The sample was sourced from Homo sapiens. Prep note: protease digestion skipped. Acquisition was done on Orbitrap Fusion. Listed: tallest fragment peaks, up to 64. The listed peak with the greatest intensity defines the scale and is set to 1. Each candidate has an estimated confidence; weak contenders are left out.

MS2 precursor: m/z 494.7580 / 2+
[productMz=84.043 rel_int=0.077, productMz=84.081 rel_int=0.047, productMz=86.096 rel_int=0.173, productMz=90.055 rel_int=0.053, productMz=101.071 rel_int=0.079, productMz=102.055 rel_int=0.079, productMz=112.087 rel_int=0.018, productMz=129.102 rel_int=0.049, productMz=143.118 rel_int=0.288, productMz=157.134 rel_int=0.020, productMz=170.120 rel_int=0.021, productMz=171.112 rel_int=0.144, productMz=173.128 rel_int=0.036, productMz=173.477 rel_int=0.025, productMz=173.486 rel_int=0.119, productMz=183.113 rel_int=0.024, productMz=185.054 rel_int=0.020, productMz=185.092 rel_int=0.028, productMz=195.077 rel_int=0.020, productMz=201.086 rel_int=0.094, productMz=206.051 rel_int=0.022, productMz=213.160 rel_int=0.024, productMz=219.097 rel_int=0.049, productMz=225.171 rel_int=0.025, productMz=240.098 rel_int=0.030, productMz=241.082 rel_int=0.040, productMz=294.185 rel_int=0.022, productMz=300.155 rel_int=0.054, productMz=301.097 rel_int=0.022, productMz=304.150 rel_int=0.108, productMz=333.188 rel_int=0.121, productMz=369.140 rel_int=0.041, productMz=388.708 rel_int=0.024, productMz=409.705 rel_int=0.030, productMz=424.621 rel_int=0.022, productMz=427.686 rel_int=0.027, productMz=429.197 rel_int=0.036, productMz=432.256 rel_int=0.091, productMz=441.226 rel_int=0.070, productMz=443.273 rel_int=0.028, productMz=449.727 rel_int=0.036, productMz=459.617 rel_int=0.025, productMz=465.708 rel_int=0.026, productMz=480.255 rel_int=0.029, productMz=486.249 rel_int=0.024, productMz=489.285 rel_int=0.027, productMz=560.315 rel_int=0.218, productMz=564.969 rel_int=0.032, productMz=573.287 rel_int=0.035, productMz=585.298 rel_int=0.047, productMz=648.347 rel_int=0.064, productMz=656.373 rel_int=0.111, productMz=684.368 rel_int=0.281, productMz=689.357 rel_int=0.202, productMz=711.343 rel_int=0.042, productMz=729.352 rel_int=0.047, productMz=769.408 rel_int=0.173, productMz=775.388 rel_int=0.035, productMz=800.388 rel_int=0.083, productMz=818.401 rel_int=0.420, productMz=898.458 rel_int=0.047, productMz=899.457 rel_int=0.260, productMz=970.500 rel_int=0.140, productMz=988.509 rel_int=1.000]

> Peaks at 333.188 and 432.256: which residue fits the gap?
The gap amounts to 99.068; the matching residue is valine (V) at residue mass 99.068.

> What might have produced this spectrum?
GIEEQVSRA 99%

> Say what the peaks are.
- y1 +A, 90.055
- y3 +SR, 333.188
- y4 +V, 432.256
- y5 +Q, 560.315
- y6 +E, 689.357
- y7 +E, 818.401
- y7(2+), 409.705
- b2 +GI, 171.112
- b3 +E, 300.155
- b4 +E, 429.197
- b8, 899.457
- y7-18, 800.388
- b8-18(2+), 441.226
- a2, 143.118
- p, 988.509
- imm(E-18), 84.043
- imm(L/I), 86.096
- imm(Q), 101.071
- imm(E), 102.055
- imm(R-17), 112.087